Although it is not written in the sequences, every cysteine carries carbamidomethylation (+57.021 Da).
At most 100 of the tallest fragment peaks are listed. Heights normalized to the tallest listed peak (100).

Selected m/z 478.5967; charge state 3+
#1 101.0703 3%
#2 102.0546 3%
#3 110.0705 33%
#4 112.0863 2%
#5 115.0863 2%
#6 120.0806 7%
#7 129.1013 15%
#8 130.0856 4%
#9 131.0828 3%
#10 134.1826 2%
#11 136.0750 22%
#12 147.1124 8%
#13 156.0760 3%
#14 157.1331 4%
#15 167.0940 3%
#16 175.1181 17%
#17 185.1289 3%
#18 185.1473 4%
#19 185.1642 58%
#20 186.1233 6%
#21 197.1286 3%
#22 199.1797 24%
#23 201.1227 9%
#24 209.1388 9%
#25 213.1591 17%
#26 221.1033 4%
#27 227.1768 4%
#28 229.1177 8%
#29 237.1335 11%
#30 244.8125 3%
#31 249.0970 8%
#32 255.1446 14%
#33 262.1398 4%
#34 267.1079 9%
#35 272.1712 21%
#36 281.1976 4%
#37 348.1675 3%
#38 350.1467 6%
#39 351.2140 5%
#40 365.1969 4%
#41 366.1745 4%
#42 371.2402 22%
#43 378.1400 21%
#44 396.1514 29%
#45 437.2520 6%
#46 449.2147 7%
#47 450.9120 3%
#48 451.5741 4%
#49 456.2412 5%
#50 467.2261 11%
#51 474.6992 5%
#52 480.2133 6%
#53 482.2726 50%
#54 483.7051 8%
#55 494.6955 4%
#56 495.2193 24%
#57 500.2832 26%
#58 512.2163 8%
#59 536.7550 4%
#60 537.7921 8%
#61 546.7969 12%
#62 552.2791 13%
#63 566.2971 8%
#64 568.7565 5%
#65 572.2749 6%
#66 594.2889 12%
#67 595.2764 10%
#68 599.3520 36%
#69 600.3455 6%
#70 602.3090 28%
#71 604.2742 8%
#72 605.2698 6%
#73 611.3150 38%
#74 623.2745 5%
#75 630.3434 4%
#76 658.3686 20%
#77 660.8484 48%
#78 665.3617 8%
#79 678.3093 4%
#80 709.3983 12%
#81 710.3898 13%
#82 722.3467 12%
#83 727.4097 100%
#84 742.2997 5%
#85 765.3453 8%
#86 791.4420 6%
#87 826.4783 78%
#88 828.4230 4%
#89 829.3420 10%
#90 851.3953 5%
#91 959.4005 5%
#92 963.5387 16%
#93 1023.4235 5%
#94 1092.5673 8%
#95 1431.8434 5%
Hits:
  IVEEHVQVEVPR - 99%
Chemical formula: C63H104N18O20 | Monoisotopic mass: 1432.7674 Da | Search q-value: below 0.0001
Peak assignments:
- y1, 175.1181
- y2, 272.1712
- y3, 371.2402
- y3^2+, 186.1233
- y4, 500.2832
- y5, 599.3520
- y6, 727.4097
- y7, 826.4783
- y8, 963.5387
- y8^2+, 482.2726
- y9^2+, 546.7969
- y10^2+, 611.3150
- y11^2+, 660.8484
- b2, 213.1591
- y2-NH3, 255.1446
- y6-H2O, 709.3983
- y6-NH3, 710.3898
- y9-H2O^2+, 537.7921
- y10-H2O^2+, 602.3090
- a2, 185.1642
- VP internal, 197.1286
- VE-CO internal, 201.1227
- HV-CO internal, 209.1388
- VE internal, 229.1177
- HV internal, 237.1335
- EH-H2O internal, 249.0970
- EH internal, 267.1079
- EHV-H2O internal, 348.1675
- EHV internal, 366.1745
- EEH-H2O internal, 378.1400
- EEH internal, 396.1514
- VEEH internal, 495.2193
- Q immonium, 101.0703
- E immonium, 102.0546
- H immonium, 110.0705
- R-NH3 immonium, 112.0863
Likely also present: GAYIDVYR, 2+, precursor 478.75. Ions: y3 437.2520, y4 552.2791, y5 665.3617, y6 828.4230

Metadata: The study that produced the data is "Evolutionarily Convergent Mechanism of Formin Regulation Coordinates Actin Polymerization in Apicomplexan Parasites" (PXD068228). Origin (species): Toxoplasma gondii ME49. Recorded for this sample: strain: ME49; extract: in-gel tryptic digest. Protein cleavage by trypsin. Instrument = Orbitrap Eclipse.